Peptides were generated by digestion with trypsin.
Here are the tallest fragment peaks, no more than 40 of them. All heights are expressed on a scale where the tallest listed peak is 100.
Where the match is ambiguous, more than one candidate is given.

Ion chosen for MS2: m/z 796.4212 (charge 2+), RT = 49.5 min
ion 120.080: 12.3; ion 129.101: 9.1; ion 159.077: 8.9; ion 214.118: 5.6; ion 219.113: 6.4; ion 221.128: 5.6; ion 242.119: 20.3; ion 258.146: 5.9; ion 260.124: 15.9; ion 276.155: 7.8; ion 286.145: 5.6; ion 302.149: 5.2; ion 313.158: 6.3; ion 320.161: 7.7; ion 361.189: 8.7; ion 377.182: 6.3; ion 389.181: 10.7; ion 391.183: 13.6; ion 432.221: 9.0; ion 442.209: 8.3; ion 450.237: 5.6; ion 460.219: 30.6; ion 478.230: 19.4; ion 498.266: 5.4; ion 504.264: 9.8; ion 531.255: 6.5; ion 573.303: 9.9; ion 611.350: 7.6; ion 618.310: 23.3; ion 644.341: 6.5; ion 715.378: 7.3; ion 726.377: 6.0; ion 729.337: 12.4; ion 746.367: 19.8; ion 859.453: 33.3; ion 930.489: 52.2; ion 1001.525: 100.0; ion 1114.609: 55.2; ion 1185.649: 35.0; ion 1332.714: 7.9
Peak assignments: 276.16: y2 | 391.18: y3 | 504.26: y4 | 618.31: y5 | 746.37: y6 | 859.45: y7 | 930.49: y8 | 1001.53: y9 | 1114.61: y10 | 1185.65: y11 | 1332.71: y12 | 159.08: b2 | 260.12: b3 | 478.23: b5 | 129.10: y1-H2O | 258.15: y2-H2O | 729.34: y6-NH3 | 389.18: b4-H2O | 460.22: b5-H2O | 573.30: b6-H2O | 644.34: b7-H2O | 715.38: b8-H2O | 450.24: a5 | 219.11: FA internal | 302.15: TFA-H2O internal | 320.16: TFA internal | 377.18: GTFA internal | 120.08: imm(F)
Suggested sequence: TGTFAIAALQNIDEK, very high
Modifications: none
Monoisotopic mass: 1590.8253 Da
Intensity explained: 85%
Bonds covered: 12 of 14
Stretches of unproven order: T1-G2, E14-K15